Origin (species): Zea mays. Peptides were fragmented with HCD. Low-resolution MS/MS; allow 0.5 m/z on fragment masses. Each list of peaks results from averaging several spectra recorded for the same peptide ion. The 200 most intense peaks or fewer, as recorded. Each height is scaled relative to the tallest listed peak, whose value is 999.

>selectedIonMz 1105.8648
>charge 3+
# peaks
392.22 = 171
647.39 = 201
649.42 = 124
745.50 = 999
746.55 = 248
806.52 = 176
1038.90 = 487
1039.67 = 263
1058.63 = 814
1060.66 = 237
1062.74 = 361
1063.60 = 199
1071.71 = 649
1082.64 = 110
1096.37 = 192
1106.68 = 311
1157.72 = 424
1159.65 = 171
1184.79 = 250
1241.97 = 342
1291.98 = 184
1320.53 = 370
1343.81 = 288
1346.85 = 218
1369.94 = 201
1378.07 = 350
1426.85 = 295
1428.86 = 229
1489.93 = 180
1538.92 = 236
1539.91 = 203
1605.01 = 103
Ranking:
1) DGIEFDGTDLIGNTQHLM(+15.99)NAVNSLPELTER: probable
Mods: oxidation on M18
Theoretical neutral mass: 3314.5725 Da
Cleavages seen: 7 of 29
Interpreted peaks: y5 at 647.39; a6 at 649.42; y13^2 at 745.50; y9 at 1058.63; y10 at 1157.72; y23^2 at 1291.98; y24^2 at 1320.53; y25^2 at 1378.07; y13 at 1489.93